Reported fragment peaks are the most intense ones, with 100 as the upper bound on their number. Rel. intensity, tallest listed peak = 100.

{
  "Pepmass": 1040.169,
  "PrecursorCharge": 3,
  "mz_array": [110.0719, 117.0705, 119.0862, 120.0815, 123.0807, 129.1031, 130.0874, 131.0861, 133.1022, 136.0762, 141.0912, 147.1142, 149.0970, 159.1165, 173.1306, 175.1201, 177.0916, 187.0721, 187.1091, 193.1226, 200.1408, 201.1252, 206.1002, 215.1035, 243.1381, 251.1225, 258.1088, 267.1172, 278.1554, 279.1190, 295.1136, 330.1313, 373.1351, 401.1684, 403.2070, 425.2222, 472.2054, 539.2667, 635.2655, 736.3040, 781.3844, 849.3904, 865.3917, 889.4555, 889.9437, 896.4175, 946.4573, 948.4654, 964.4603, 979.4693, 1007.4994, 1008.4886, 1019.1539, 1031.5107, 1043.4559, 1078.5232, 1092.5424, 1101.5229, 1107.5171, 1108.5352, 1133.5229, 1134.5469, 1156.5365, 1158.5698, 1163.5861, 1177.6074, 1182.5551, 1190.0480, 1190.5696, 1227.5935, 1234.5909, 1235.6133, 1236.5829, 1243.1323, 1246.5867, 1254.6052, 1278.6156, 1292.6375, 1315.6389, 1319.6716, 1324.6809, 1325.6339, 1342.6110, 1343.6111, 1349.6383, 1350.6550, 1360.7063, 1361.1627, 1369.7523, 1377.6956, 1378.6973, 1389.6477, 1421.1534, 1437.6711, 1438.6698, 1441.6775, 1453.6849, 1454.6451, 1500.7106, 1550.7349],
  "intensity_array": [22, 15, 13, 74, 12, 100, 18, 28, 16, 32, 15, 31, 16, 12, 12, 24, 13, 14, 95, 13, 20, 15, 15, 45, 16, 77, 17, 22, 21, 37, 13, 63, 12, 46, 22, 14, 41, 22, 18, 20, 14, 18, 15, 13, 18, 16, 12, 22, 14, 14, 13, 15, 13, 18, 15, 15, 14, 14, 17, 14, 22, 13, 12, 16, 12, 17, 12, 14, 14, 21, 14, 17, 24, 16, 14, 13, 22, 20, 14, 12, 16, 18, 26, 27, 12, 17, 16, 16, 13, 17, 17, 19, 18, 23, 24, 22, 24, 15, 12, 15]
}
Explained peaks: 120.0815 F immonium, 129.1031 y1-H2O+, 130.0874 y1-NH3+, 136.0762 Y immonium, 147.1142 y1+, 187.1091 a2+, 215.1035 b2+, 258.1088 int DAA, 278.1554 y2+, 330.1313 b3+, 401.1684 b4+, 425.2222 y3+, 472.2054 b5+, 539.2667 y4+, 635.2655 b6+, 781.3844 y6+, 896.4175 y7+, 946.4573 b17++, 1043.4559 y8+, 1092.5424 y9-CH4SO+, 1107.5171 b10+, 1156.5365 y9+, 1163.5861 y10-CH4SO+, 1227.5935 y10+, 1278.6156 y11-CH4SO+, 1315.6389 y22-NH3++, 1342.6110 y11+, 1343.6111 y11+ isotope, 1349.6383 b12+, 1350.6550 y23-H2O++, 1421.1534 b25++, 1441.6775 y12+
Candidates, best first:
- DVDAAYMNKVELEAKVDALM(+15.99)DEINFMK 0.99
Theoretical neutral mass: 3117.4709 Da
Backbone bonds with an ion: 18 of 26
Protein match: Keratin, type II cytoskeletal 5 (KRT5, P13647)
Protein positions: 278-304
Species: Homo sapiens
Neutral mass: 3117.485 Da
Residues the ladder does not order: D1-V2, M7-V10, E11-L12, E13-K15, E22-I23

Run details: Organism: Homo sapiens. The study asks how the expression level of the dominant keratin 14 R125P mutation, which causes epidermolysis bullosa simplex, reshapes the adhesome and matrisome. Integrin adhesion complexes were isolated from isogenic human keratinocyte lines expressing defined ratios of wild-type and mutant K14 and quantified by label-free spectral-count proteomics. Conditions of this sample: material: integrin adhesion complexes from keratinocytes; time: 72 h culture; extract: DTBP-crosslinked integrin adhesion complex isolation, in-gel trypsin digestion. Digestion protease: trypsin. MS used: Q Exactive HF.